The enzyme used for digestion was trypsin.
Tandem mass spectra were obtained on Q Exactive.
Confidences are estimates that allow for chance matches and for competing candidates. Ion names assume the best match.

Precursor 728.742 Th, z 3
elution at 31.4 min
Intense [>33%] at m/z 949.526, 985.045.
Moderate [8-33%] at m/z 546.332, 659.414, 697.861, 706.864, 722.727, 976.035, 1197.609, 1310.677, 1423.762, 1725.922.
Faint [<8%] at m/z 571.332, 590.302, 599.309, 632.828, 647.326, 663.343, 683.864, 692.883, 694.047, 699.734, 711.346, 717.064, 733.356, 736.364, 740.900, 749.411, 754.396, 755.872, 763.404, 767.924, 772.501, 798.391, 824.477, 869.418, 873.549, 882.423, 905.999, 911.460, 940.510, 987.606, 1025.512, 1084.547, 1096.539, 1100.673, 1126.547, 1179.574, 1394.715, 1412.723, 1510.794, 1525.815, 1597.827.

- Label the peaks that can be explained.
  * 546.332 = y5
* 659.414 = y6
* 772.501 = y7
* 873.549 = y8
* 1100.673 = y10
* 767.924 = y13²⁺
* 824.477 = y14²⁺
* 905.999 = y15²⁺
* 949.526 = y16²⁺
* 985.045 = y17²⁺
* 699.734 = y18³⁺
* 1084.547 = b9
* 1197.609 = b10
* 599.309 = b10²⁺
* 1412.723 = b12
* 706.864 = b12²⁺
* 1525.815 = b13
* 763.404 = b13²⁺
* 1725.922 = b15
* 940.510 = y16-H2O²⁺
* 976.035 = y17-H2O²⁺
* 590.302 = b10-H2O²⁺
* 647.326 = b11-H2O²⁺
* 1394.715 = b12-H2O
* 697.861 = b12-H2O²⁺
* 754.396 = b13-H2O²⁺
* 722.727 = p-H2O³⁺

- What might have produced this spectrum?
  SKASYLRYDLNTIISSKPK (99%)